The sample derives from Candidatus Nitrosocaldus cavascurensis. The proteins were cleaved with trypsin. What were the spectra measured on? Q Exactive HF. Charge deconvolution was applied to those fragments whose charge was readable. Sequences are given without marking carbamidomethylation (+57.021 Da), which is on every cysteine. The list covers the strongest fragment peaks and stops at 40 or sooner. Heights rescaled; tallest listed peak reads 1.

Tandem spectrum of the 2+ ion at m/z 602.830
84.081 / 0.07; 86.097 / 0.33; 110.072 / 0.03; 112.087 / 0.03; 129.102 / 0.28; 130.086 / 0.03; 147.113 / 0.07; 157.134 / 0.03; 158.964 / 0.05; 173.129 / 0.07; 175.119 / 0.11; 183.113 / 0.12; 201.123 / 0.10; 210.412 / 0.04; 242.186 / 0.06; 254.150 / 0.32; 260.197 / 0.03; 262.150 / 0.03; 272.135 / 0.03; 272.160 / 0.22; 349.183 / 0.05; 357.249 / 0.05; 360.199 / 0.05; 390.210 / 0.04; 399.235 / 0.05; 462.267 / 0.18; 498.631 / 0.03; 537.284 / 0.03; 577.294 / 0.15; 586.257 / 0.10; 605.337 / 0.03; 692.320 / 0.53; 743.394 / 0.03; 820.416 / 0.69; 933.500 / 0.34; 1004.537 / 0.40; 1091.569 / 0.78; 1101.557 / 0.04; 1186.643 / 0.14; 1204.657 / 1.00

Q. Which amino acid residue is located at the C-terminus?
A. Arginine, symbol R.

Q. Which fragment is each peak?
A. y1 at 175.119 | y2 at 262.150 | y3 at 349.183 | y4 at 462.267 | y5 at 577.294 | y6 at 692.320 | y7 at 820.416 | y8 at 933.500 | y9 at 1004.537 | y10 at 1091.569 | b2 at 201.123 | b3 at 272.160 | b7 at 743.394 | y10-H2O^2 at 537.284 | b2-H2O at 183.113 | b3-H2O at 254.150 | a2 at 173.129 | parent at 1204.657 | internal LK at 242.186 | K-NH3 immonium at 84.081 | L/I immonium at 86.097 | R-NH3 immonium at 112.087

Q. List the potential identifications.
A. ISALKDDLSSR - near certain

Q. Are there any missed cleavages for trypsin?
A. The peptide has 1, after K5.

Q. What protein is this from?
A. Uncharacterized protein (NCAV_0371, A0A2K5APK4), residues 247 to 257.

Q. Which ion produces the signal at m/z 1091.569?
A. Assignment for m/z 1091.569: y10, i.e. the last 10 residues (SALKDDLSSR), charge 1+.